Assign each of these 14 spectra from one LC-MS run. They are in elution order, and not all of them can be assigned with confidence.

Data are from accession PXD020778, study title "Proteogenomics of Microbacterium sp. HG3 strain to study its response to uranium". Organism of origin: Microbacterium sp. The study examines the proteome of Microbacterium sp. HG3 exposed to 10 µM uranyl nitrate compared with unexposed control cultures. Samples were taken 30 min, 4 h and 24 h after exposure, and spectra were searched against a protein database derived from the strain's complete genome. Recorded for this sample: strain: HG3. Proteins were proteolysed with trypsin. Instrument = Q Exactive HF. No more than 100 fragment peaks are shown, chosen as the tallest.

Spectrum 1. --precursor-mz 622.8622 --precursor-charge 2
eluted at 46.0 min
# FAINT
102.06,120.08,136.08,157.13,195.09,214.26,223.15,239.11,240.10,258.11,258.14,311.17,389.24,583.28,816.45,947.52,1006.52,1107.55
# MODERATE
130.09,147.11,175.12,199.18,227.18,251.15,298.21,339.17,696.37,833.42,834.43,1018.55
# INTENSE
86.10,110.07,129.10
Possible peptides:
* IIAIHLSYASR at M+1 (confident)
Peak identities: immonium L/I 86.10, immonium H 110.07, a_2 199.18, b_2 227.18, y_1 175.12, y_6 696.37, b_3 298.21, y_7 833.42, internal-IH 251.15, y_5 583.28, internal-IH-CO 223.15, immonium Y 136.08

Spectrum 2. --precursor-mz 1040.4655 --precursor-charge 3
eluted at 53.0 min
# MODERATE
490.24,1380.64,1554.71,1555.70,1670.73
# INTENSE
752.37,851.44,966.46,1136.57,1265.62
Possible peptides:
* GREFTM(+15.99)KDAYSFDSSDEGLDVSYQAQR at M+1 (probable)
Peak identities: y_8 966.46, y_6 752.37, y_7 851.44, y_10 1136.57, y_11 1265.62, y_12 1380.64, b_4 490.24, y_14 1554.71

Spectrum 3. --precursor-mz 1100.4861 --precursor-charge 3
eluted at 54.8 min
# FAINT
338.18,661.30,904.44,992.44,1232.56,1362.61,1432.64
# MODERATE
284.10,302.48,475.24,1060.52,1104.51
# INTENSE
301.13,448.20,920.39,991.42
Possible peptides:
* YHFISQQGVEAM(+15.99)SNEEAEQLAGSDADHYR at M+1 (probable)
Peak identities: b_2 301.13, y_9 991.42, y_8 920.39, b_3 448.20, y_10 1104.51, y_3 475.24, b_9 1060.52, y_2 338.18, y_5 661.30, y_13 1432.64, y_11 1232.56, b_7 904.44

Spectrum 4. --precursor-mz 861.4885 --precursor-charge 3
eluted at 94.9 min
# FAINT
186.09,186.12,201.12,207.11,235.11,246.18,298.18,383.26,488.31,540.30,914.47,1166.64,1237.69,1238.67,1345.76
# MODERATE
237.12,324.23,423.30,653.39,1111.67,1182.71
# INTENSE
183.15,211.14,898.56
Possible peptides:
* PIIVTKENAAEAYANVPSLLEIVK (probable)
Peak identities: y_8 898.56, a_2 183.15, b_2 211.14, b_3 324.23, y_10 1111.67, y_11 1182.71, internal-PSLLEI 653.39, b_4 423.30, internal-PSLLE 540.30, internal-NA 186.09, internal-AY 235.11, internal-VT 201.12, y_4 488.31, b_11 1166.64, internal-AY-CO 207.11, y_2 246.18, y_12 1345.76, internal-PSL 298.18

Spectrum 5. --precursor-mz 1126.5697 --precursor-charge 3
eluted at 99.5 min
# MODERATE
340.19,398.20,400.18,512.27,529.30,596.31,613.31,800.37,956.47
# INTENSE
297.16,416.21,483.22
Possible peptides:
* ITSNIFTAPEIATVGYGVKDVEDGVADGM(+15.99)VYK at M+2 (possible)
Peak identities: b_4 416.21, y_5 613.31, b_5-NH3 512.27, b_5 529.30, b_4-H2O 398.20, internal-PEI 340.19, y_7^2+ 400.18

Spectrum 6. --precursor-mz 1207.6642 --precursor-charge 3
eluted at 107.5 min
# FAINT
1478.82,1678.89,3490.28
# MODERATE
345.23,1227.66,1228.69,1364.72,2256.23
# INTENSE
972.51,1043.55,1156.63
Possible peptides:
* VAQLGHERLPIEDSLAVLEAIHALAPGASSLDVAR at M+2 (possible)
Peak identities: y_10 972.51, y_11 1043.55, y_12 1156.63, y_13 1227.66, y_14 1364.72, y_3 345.23, b_33-NH3^2+ 1678.89

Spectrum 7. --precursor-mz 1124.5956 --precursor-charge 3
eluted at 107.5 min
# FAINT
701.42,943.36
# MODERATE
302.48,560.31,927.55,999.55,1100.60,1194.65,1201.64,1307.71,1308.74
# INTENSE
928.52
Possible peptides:
* LGHFFHSLGVVILEGYGLTETTAPATVNLADK at M+1 (possible)
Peak identities: y_9 928.52, y_11 1100.60, b_11 1194.65, y_12 1201.64, y_10 999.55, y_5 560.31, b_12 1307.71

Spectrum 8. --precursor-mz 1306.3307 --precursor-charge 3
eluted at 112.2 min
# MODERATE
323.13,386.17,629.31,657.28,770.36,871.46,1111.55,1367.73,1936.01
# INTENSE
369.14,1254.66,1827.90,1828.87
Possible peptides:
* AQGEAEAIQNVFSAIHQGEPDDKLLAYQYLQMLPK at M+1 (possible)
Peak identities: y_10 1254.66, b_4-NH3 369.14, b_33-H2O^2+ 1827.90, y_11 1367.73, b_8 770.36, b_7 657.28, y_16 1936.01, b_4 386.17, b_11 1111.55

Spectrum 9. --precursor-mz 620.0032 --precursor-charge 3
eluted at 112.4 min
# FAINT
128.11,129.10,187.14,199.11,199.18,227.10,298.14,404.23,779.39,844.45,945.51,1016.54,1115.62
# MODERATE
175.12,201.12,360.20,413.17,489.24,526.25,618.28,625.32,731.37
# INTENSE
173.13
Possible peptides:
* TVPEAEIVATLIEEANR at M+3 (confident)
Peak identities: a_2 173.13, y_5 618.28, y_6 731.37, b_2 201.12, y_1 175.12, y_3 360.20, y_4 489.24, internal-PE 227.10, internal-PE-CO 199.11, y_10 1115.62, internal-PEA 298.14, y_7 844.45, y_8 945.51, y_9 1016.54

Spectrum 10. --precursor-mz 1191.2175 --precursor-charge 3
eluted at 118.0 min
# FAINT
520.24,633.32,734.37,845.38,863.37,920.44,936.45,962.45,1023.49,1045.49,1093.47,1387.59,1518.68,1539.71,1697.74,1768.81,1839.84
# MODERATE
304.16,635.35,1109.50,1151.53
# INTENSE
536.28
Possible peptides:
* TLDFEQEVLSVGDFQGTSVMNYPDM(+15.99)DVPYTR at M+2 (unlikely)
* TLDFEQEVLSVGDFQGTSVMN(+0.98)YPDM(+15.99)DVPYTR at M+1 (unlikely)
The extra dalton could be deamidation or an isotope peak.
Peak identities under the best match: y_4 536.28, y_9 1109.50, y_5 635.35, y_9-CH4SO 1045.49, b_8 962.45

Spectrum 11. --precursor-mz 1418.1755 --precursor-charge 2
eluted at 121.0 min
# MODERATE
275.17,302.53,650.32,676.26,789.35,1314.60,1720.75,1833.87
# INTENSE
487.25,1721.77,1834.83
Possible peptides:
* AM(+15.99)EAADALLVLGSDFPYEQFYPDGAK at M+1 (probable)
Peak identities: y_5 487.25, y_15 1720.75, y_11 1314.60, b_8 789.35, y_6 650.32, y_16 1833.87, y_3 275.17, b_7 676.26

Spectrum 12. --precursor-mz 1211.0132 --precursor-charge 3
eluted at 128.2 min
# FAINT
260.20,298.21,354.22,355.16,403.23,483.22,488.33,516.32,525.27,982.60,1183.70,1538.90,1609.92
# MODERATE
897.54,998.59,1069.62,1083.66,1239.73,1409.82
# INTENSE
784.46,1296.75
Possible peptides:
* ILAAFPQKLTPEQQVGDALAELGGLATLPEANIIK at M+1 (probable)
Peak identities: y_7 784.46, y_13 1296.75, y_10 1069.62, y_9 998.59, b_10 1083.66, y_12 1239.73, y_14 1409.82, y_8 897.54, internal-PEANI 525.27, y_16 1609.92, y_15 1538.90, b_5 516.32, y_2 260.20, internal-PEQQ 483.22, internal-PQK 354.22, internal-LAAF 403.23, b_9 982.60, b_3 298.21, internal-PEQ 355.16

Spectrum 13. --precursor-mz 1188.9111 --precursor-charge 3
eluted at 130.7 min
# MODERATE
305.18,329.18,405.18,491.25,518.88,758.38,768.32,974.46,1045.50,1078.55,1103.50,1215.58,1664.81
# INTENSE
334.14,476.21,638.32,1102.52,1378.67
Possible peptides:
* TINAIQDETGAQISIEEDGTVYIGATDGPSAEAAR at M+1 (possible)
Peak identities: y_12 1102.52, y_14 1378.67, y_8 758.38, y_10 974.46, y_11 1045.50, b_3 329.18

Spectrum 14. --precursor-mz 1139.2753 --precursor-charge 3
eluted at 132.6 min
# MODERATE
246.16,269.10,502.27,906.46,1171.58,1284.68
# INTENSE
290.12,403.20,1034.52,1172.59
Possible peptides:
* AAM(+15.99)IVTATAFEGQPLSIVEALLHGAPVVSYDAR at M+2 (likely)
* ASMIVTATAFEGQPLSIVEALLHGAPVVSYDAR at M+2 (unlikely)
Another sequence also explains some of the peaks.
Peak identities under the best match: b_3 290.12, b_4 403.20, y_11 isotope 1172.59, y_10 1034.52, y_2 246.16, y_8 906.46, y_11 1171.58, y_12 1284.68, b_5 502.27